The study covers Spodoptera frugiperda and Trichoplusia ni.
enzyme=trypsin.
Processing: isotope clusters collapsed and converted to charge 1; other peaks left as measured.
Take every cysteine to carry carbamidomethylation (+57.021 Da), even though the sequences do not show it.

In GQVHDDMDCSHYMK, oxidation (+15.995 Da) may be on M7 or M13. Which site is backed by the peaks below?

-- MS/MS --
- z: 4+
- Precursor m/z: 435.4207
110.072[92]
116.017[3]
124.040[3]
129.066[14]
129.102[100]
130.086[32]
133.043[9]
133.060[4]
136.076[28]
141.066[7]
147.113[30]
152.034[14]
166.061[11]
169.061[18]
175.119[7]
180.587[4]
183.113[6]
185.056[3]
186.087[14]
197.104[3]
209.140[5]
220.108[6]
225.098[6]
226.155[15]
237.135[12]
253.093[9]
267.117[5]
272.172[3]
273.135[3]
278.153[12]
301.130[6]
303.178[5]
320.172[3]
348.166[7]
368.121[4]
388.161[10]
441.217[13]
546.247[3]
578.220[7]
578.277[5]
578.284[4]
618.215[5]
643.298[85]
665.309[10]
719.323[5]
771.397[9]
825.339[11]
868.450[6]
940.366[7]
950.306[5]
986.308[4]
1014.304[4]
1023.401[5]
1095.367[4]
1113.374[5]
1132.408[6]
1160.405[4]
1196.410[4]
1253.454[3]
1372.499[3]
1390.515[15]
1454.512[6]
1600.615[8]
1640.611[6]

GQVHDDM[Oxidation]DCSHYMK, with M7 as the site. y2 at 278.153, y3 at 441.217 and y6 at 825.339 can be matched with the modification on M7, but not with it on M13.

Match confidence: secure, 99%
Peak identities: Imm-H (110.07), y1-H2O (129.10), y1-NH3 (130.09), Imm-C(cam) (133.04), Imm-Y (136.08), y1 (147.11), b2-NH3 (169.06), b2 (186.09), y2 (278.15), internal-HDD (368.12), internal-SHY (388.16), y3 (441.22), y4 (578.28), y5 (665.31), y6 (825.34), y7 (940.37), y8-CH4SO (1023.40), y10-CH4SO (1253.45), y11-CH4SO (1390.52), y11 (1454.51)